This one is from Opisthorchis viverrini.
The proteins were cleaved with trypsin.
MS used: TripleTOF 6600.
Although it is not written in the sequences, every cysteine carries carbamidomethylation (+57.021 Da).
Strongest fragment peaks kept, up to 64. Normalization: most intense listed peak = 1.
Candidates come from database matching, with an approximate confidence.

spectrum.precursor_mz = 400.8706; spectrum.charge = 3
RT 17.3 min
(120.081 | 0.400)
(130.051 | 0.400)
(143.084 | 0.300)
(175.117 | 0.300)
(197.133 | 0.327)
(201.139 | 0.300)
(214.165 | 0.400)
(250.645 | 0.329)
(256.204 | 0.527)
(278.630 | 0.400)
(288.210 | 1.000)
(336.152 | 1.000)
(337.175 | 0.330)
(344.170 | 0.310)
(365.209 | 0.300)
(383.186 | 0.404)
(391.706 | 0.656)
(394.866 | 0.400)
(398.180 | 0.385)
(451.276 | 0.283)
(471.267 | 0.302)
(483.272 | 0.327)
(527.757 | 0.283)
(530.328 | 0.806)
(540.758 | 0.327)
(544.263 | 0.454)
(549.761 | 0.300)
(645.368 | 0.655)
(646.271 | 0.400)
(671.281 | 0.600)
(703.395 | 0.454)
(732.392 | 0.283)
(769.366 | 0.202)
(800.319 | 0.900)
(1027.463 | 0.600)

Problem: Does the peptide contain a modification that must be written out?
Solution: Yes, modified as follows: oxidation on M2.

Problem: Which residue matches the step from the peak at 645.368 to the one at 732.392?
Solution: The separation is 87.024, consistent with serine (S) at residue mass 87.032.

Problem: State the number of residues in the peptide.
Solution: 10 residues.

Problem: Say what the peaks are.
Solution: y1 175.12; b5^2+ 278.63; precursor-H2O^3+ 394.87; b3 398.18; y4 530.33; y9^2+ 544.26; y5 645.37; b6 671.28; y6 732.39; b7 800.32

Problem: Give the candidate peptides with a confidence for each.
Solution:
- LM[Oxidation]HASDELLR [0.98]

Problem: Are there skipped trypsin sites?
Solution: No missed cleavages.

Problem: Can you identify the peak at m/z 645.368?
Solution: Assignment for m/z 645.368: y5, i.e. the last 5 residues (DELLR), charge 1+.

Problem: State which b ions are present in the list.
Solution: b3, b5, b6 and b7.